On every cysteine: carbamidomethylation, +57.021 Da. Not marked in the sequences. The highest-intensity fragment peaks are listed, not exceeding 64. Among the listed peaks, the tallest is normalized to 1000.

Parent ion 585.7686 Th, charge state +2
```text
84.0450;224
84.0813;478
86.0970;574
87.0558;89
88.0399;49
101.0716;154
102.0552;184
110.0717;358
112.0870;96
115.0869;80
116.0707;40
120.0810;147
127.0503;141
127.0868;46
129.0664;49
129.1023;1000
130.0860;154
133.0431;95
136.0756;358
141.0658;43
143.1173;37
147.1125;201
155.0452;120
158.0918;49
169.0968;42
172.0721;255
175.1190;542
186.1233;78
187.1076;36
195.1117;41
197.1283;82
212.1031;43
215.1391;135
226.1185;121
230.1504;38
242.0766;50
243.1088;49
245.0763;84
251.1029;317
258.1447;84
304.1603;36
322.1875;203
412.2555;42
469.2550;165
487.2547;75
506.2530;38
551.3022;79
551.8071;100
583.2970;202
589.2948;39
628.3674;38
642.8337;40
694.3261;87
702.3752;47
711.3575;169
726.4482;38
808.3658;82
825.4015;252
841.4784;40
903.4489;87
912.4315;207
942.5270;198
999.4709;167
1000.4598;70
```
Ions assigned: y1 = 175.1190, y2 = 322.1875, y3 = 469.2550, y4 = 583.2970, y5 = 711.3575, y6 = 825.4015, y7 = 912.4315, y8 = 999.4709, b2 = 172.0721, y1-NH3 = 158.0918, y5-NH3 = 694.3261, b2-NH3 = 155.0452, b3-NH3 = 242.0766, imm. Q-NH3 = 84.0450, imm. N = 87.0558, imm. Q = 101.0716, imm. R-NH3 = 112.0870, imm. F = 120.0810
Peptide: GNSSNQNFFR (prob. 0.99)
Monoisotopic mass: 1169.5214 Da
Precursor error: +1.1 ppm
Matched intensity: 34%
Bonds covered: 8 of 9
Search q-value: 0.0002
Protein: General vesicular transport factor p115 (DPMN_035638, A0A9D4M7N3)
Location: 242-251
Taxon: Dreissena polymorpha
Residues the ladder does not order: G1-N2

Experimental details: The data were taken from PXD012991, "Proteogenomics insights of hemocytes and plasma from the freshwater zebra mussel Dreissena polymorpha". The origin of the sample is Dreissena polymorpha. The protease here was trypsin. Spectra from Q Exactive.